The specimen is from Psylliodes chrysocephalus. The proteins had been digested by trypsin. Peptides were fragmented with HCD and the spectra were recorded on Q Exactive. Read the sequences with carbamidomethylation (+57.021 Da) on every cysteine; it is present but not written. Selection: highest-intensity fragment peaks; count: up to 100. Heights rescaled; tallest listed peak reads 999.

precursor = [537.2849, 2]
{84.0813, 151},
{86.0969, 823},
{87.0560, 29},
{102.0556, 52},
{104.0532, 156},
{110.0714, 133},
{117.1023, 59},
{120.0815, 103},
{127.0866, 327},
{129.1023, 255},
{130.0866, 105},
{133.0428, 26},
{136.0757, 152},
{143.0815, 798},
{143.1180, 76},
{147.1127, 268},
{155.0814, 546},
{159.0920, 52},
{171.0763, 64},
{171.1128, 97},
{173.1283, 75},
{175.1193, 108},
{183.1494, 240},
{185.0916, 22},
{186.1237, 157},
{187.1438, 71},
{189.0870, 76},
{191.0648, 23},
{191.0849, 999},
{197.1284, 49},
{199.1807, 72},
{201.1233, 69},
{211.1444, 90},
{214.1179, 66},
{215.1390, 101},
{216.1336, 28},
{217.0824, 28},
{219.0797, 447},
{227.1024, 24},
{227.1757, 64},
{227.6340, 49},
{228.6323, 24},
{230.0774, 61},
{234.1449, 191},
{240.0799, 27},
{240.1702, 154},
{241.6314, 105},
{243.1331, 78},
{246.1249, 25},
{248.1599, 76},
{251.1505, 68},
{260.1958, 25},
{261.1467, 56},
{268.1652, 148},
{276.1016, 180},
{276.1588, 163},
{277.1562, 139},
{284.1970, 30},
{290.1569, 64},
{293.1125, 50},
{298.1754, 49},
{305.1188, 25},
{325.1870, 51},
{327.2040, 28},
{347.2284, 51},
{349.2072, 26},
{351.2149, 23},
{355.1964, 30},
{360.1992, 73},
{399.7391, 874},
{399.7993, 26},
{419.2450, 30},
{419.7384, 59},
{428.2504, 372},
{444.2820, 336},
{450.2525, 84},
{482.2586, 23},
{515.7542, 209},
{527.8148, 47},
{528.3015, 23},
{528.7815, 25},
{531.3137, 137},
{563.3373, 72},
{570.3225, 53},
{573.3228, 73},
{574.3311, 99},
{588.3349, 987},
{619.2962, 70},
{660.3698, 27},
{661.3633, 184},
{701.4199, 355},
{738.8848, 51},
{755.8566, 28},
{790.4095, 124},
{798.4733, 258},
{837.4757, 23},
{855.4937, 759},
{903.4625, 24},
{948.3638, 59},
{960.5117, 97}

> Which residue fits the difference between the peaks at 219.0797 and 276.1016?
gap=57.0219; residue=glycine (G); residue mass=57.0215

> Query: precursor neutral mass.
M = (m/z − 1.00728) × 2 = 1072.555 Da.

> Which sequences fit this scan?
SMGPIGSPLSK (confidence 99%)

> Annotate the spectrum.
  147.1127 y(1)
  234.1449 y(2)
  347.2284 y(3)
  444.2820 y(4)
  531.3137 y(5)
  588.3349 y(6)
  701.4199 y(7)
  351.2149 y(7)^2+
  798.4733 y(8)
  399.7391 y(8)^2+
  855.4937 y(9)
  428.2504 y(9)^2+
  219.0797 b(2)
  276.1016 b(3)
  129.1023 y(1)-18
  130.0866 y(1)-17
  216.1336 y(2)-18
  570.3225 y(6)-18
  837.4757 y(9)-18
  419.2450 y(9)-18^2+
  419.7384 y(9)-17^2+
  191.0849 a(2)
  127.0866 internal GP-28
  143.1180 internal IG-28
  155.0814 internal GP
  171.1128 internal IG
  173.1283 internal LS-28
  183.1494 internal PI-28
  185.0916 internal SP
  201.1233 internal LS
  211.1444 internal PI
  268.1652 internal GPI
  298.1754 internal SPL
  325.1870 internal GPIG
  355.1964 internal PIGS
  84.0813 imm(K-17)
  86.0969 imm(L/I)
  104.0532 imm(M)

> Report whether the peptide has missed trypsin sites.
No missed sites.

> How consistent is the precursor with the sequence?
Against the calculated m/z of 537.2866, the error is -3.2 ppm.

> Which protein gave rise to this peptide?
Phosphoenolpyruvate carboxykinase [GTP] (PSYICH_LOCUS2945, A0A9P0G9B7), residues 170 to 180.

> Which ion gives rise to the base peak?
That's a(2) at m/z 191.0849, in other words the first 2 residues (SM), charge 1+, minus CO.